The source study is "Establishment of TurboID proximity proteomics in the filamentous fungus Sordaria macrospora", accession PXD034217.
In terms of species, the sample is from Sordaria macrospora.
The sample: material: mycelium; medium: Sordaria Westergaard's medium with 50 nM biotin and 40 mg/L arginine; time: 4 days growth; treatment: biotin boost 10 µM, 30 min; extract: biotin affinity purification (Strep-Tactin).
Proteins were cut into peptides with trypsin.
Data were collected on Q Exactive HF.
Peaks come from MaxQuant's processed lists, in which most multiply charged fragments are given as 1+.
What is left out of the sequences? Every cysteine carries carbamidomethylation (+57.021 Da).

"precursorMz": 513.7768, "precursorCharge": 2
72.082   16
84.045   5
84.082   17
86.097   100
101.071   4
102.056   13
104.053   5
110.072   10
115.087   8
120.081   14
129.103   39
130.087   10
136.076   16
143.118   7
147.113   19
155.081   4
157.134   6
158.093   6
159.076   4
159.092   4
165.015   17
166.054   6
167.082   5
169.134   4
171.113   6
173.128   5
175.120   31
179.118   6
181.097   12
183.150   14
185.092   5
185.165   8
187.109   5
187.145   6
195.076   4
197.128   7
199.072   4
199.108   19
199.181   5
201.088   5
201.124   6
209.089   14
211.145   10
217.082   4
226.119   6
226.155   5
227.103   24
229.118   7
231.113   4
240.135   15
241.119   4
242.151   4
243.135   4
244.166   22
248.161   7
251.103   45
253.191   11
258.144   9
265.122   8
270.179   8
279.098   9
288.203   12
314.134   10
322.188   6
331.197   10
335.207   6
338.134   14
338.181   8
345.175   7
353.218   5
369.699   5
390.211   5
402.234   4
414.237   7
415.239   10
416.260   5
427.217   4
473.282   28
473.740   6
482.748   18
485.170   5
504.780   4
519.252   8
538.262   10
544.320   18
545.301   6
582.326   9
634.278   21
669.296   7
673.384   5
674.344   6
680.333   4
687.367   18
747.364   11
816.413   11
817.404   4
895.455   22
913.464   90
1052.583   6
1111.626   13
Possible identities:
1) [Gln->pyro-Glu]-QKLEEQLR, probability 90%
Modifications: cyclisation to pyroglutamate on the N-terminus
Calculated mass: 1025.5506 Da
Precursor mass error: -11.2 ppm
Matched intensity: 20%
Backbone bonds with an ion: 6 of 7
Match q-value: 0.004
From protein: Transcriptional activator HAP2 (SMACR_00418, A0A8S8ZPG5)
Residues: 211-218
Species: Sordaria macrospora
Precursor neutral mass: 1025.539 Da
Fragment assignments: y1 = 175.120, y2 = 288.203, y3 = 416.260, y4 = 545.301, y5 = 674.344, b2 = 240.135, b3 = 353.218, y1-17 = 158.093, b3-18 = 335.207, a1 = 84.045, p-18^2+ = 504.780, immonium K-17 = 84.082, immonium L/I = 86.097, immonium Q = 101.071, immonium E = 102.056